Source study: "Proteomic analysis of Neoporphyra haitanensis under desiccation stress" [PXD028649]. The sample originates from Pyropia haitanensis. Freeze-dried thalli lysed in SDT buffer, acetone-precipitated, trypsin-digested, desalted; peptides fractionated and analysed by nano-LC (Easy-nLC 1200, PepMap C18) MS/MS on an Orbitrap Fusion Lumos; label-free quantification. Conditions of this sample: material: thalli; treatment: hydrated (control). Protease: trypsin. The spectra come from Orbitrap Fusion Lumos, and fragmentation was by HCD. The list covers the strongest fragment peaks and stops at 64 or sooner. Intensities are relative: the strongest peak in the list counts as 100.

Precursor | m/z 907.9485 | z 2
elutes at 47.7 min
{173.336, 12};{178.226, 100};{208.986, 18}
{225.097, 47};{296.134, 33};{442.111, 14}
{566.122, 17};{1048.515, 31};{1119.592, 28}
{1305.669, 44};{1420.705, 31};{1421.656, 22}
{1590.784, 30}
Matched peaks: 1119.592 -> y11 | 1305.669 -> y12 +W | 1420.705 -> y13 +D | 1590.784 -> y15 +AV | 225.097 -> b2 +SH | 296.134 -> b3 +A
First choice: SHAVDWAATAVEMGTLR
ID confidence: fairly confident
Theoretical neutral mass: 1813.8781 Da | Precursor error: +2.4 ppm | Matched intensity: 50% | Backbone bonds with an ion: 5 of 16 | From protein: Uncharacterized protein (I4F81_009620, A0ACC3CBF9) | Precursor neutral mass: 1813.882 Da | Residues the ladder does not order: S1-H2, A7-R17